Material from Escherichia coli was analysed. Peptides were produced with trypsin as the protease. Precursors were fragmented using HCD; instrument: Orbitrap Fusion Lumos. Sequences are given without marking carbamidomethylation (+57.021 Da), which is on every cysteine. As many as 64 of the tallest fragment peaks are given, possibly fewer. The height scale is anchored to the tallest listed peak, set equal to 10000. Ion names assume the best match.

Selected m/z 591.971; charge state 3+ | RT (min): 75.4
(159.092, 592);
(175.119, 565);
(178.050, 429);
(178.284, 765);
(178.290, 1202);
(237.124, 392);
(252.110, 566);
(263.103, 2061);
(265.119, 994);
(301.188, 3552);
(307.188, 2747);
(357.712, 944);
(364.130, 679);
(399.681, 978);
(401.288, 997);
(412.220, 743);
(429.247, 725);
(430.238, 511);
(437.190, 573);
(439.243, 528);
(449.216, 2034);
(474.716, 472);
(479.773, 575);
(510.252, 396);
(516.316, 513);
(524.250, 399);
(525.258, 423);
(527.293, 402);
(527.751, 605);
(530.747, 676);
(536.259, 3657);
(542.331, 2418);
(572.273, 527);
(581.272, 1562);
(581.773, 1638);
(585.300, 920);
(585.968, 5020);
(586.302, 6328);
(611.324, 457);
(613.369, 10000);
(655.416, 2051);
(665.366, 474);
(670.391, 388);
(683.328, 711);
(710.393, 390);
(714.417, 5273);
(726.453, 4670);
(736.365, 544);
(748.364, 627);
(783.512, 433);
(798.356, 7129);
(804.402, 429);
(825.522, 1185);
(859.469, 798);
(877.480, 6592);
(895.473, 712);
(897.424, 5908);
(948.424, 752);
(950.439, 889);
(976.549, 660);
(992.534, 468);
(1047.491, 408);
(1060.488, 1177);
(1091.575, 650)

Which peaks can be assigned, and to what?
y1 175.119
y3 401.288
y4 516.316
y5 613.369
y5 2+ 307.188
y6 714.417
y6 2+ 357.712
y7 877.480
y7 2+ 439.243
y8 976.549
y9 1091.575
b2 252.110
b4 437.190
b5 536.259
b6 683.328
b7 798.356
b7 2+ 399.681
b8 897.424
b8 2+ 449.216
b9 1060.488
b9 2+ 530.747
b10 2+ 581.272
y7-H2O 859.469
y7-H2O 2+ 430.238
y8-H2O 2+ 479.773
precursor-H2O 3+ 585.968
YT-CO internal 237.124
FD internal 263.103
YT internal 265.119
b10 2+ M+1 581.773
precursor-H2O 3+ M+1 586.302

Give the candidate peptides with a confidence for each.
* HNQGVFDVYTPDILR - firm, 99%

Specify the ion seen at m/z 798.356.
At m/z 798.356 the ion is b7, which denotes the first 7 residues (HNQGVFD), charge 1+.

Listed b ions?
b2, b4, b5, b6, b7, b8, b9 and b10.